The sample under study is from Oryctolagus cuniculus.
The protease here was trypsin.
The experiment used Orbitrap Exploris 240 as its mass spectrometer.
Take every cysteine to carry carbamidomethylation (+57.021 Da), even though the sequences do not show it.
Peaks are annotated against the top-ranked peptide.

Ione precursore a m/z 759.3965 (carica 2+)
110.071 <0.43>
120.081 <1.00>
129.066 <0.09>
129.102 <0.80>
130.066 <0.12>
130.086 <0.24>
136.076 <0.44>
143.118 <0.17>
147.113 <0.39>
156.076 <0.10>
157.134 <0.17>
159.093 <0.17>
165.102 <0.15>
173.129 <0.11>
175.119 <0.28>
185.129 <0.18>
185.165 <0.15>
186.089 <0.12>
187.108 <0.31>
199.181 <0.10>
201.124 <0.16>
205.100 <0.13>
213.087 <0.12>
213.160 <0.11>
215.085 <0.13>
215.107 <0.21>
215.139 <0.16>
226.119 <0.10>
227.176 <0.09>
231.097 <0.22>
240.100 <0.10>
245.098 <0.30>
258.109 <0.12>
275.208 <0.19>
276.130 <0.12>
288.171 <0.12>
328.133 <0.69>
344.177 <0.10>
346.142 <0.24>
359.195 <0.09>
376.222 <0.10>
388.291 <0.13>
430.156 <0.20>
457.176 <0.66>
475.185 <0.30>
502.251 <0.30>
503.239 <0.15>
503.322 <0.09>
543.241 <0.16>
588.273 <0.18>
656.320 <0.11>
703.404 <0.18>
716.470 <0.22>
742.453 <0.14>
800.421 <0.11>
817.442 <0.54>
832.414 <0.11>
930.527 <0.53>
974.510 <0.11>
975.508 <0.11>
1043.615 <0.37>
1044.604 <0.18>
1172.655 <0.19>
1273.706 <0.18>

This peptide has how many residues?
Its length is 13 residues.

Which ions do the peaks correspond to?
147.113 y1 +K, 275.208 y2 +K, 388.291 y3 +I, 503.322 y4 +D, 703.404 y6 +AE, 817.442 y7 +N, 930.527 y8 +L, 1043.615 y9 +L, 1172.655 y10 +E, 1273.706 y11 +T, 245.098 b2 +(ac)-AM, 346.142 b3 +T, 475.185 b4 +E, 588.273 b5 +L, 129.102 y1-H2O, 130.086 y1-NH3, 800.421 y7-NH3, 328.133 b3-H2O, 457.176 b4-H2O, 430.156 int. NAED

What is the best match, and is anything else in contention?
(ac)-AMTELLNAEDIKK
Confidence in the match: 99%